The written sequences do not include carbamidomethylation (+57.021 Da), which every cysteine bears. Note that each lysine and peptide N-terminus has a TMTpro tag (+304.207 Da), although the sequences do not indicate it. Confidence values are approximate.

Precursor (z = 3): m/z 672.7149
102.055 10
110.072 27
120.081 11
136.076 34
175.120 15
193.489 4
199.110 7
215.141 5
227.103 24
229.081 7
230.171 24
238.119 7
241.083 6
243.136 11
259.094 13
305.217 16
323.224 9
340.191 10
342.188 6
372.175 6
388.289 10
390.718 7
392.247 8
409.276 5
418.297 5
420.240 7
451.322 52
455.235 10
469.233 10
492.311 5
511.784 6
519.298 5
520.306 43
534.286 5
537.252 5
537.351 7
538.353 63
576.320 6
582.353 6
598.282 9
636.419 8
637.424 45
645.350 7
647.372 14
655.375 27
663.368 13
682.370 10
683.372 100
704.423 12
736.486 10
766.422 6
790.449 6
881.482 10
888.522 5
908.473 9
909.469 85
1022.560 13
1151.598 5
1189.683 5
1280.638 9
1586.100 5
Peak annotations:
451.322	y1
538.353	y2
637.424	y3
736.486	y4
392.247	b1
520.306	b2
683.372	b3
909.469	b5
1022.560	b6
1151.598	b7
1280.638	b8
492.311	a2
655.375	a3
199.110	int. PE-CO
215.141	int. EI-CO
227.103	int. PE
241.083	int. EE-H2O
243.136	int. EI
259.094	int. EE
340.191	int. PEI
372.175	int. EIE
469.233	int. PEIE
102.055	imm E
136.076	imm Y
305.217	whole tag
ID: SQYPEIEEVVSK
Confidence in the match: 99%
Modified residues: only the fixed ones; Formula: C78[13C]14H148N16[15N]4O29; Monoisotopic mass: 2015.1072 Da; Precursor error: +7.8 ppm; Matched intensity: 66%; Cleavages seen: 10 of 11; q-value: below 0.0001; Protein's organism: Mus musculus

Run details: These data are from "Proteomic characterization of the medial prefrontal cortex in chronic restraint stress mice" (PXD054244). Source species: Mus musculus. Proteolytic enzyme: trypsin. The experiment used Orbitrap Fusion Lumos as its mass spectrometer.